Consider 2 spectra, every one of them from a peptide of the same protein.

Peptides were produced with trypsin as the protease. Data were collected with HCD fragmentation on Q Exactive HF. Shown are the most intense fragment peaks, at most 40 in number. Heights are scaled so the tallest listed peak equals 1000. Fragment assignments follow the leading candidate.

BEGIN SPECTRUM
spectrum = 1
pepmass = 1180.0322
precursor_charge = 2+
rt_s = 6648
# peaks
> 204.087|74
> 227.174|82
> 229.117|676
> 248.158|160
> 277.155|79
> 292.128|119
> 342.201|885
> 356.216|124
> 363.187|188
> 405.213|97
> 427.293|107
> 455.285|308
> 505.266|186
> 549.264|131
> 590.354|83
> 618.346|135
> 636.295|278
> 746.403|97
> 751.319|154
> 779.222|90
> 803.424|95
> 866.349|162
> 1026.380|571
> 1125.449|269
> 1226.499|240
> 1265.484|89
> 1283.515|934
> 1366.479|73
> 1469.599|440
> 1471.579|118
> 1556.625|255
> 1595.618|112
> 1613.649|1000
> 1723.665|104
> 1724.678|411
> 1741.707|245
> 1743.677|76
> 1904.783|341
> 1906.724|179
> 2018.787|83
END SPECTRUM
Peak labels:
y2 +TK	248.158
y3 +D	363.187
y4 +W	549.264
y5 +S	636.295
y6 +D	751.319
y7 +D	866.349
y8 +C[+57.0215]	1026.380
y9 +V	1125.449
y10 +T	1226.499
y11 +G	1283.515
y12 +W	1469.599
y13 +S	1556.625
y14 +G	1613.649
y15 +Q	1741.707
y16 +Y	1904.783
b2 +VE	229.117
b3 +I	342.201
b4 +L	455.285
b5 +Y	618.346
b6 +Q	746.403
b7 +G	803.424
y15-NH3	1724.678
a4	427.293
a5	590.354
int IL	227.174
int LY	277.155
int YQ	292.128
int EIL	356.216
int LYQ	405.213
Hits:
1. VEILYQGSWGTVC[+57.0215]DDSWDTK (99%)

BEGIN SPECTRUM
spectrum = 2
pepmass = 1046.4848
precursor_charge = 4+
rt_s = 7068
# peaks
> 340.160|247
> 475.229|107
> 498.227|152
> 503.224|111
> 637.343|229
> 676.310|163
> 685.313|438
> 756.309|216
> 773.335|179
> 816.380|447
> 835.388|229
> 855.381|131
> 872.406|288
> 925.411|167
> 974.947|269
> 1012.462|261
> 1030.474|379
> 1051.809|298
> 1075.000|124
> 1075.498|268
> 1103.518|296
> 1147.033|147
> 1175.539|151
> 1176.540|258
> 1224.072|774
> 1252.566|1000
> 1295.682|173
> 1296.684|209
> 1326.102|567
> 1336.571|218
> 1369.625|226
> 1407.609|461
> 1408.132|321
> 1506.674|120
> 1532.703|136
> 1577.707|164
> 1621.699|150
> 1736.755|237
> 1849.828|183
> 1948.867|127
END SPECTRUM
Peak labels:
y4	637.343
y7+++ +HED	340.160
y8 +G	1075.498
y9 +T	1176.540
y10 +C[+57.0215]	1336.571
y11 +A	1407.609
y12 +V	1506.674
y13 +D	1621.699
y15 +LD	1849.828
y15++	925.411
y16 +V	1948.867
y16++	974.947
y18++ +SI	1075.000
y19++ +G	1103.518
y20++ +S	1147.033
y21++ +G	1175.539
y22++ +P	1224.072
y22+++	816.380
y23++ +G	1252.566
y23+++	835.388
y24++ +F	1326.102
y29+++	1051.809
b7	773.335
b8 +V	872.406
b10 +SA	1030.474
b14	1369.625
b15 +Y	1532.703
b17 +FG	1736.755
b7-NH3	756.309
b8-NH3	855.381
b10-H2O	1012.462
int PGNAY	503.224
Hits:
1. QLGC[+57.0215]GWAVSAPGNAYFGPGSGSIVLDDVAC[+57.0215]TGHEDYLWR (99%)

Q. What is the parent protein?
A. Scavenger receptor cysteine-rich domain-containing protein DMBT1 (Dmbt1, Q60997, Mus musculus).